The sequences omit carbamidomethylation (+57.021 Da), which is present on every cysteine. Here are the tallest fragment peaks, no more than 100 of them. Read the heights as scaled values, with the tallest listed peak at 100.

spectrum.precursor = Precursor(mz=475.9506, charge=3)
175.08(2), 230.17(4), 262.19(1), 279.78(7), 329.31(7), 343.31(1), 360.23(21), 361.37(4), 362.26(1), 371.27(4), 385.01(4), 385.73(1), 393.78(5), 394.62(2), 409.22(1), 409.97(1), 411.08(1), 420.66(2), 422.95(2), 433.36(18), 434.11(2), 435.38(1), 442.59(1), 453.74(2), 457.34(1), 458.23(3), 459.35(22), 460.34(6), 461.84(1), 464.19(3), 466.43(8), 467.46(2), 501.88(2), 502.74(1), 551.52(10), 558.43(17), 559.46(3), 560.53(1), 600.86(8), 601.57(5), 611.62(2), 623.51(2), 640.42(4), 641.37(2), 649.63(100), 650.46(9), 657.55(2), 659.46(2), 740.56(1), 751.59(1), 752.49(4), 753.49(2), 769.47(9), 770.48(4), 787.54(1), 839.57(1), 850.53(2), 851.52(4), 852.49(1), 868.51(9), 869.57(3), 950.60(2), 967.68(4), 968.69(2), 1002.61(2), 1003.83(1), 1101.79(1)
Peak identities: 649.63 is y12^2+; 459.35 is y4; 360.23 is y3; 433.36 is y12^3+; 558.43 is y5; 551.52 is y10^2+; 769.47 is b7; 868.51 is b8; 600.86 is y11^2+; 279.78 is y5^2+; 329.31 is y6^2+; 460.34 is y4 isotope; 393.78 is y7^2+; 851.52 is b8-NH3; 967.68 is b9; 230.17 is y4^2+; 361.37 is y3 isotope; 770.48 is b7 isotope; 559.46 is y5 isotope; 869.57 is b8 isotope; 850.53 is b8-H2O; 950.60 is b9-NH3; 1002.61 is y9; 175.08 is y1; 657.55 is y6; 968.69 is b9 isotope; 852.49 is b8-NH3 isotope
ID: KPVVTDEVVVGKR
How sure: 0.99
Modified residues: none | Formula: C63H112N18O19 | Error: -3.6 ppm | Matched intensity: 76% | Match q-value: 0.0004 | From protein: Stress response protein YsnF (ysnF, P94560) | Residues: 225-237 | Measured neutral mass: 1424.830 Da | Order not shown by the fragments: T5-D6, G11-K12

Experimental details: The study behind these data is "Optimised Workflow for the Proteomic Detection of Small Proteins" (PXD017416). The specimen is from Bacillus subtilis subsp. subtilis str. 168. Sample details: strain: 168 trp+; material: cells (intracellular proteins); extract: Arg-C digest; method: LTQ Orbitrap Elite, CID. The technique used to fragment the peptides was CID. MS2 resolution: low (0.5 m/z tolerance).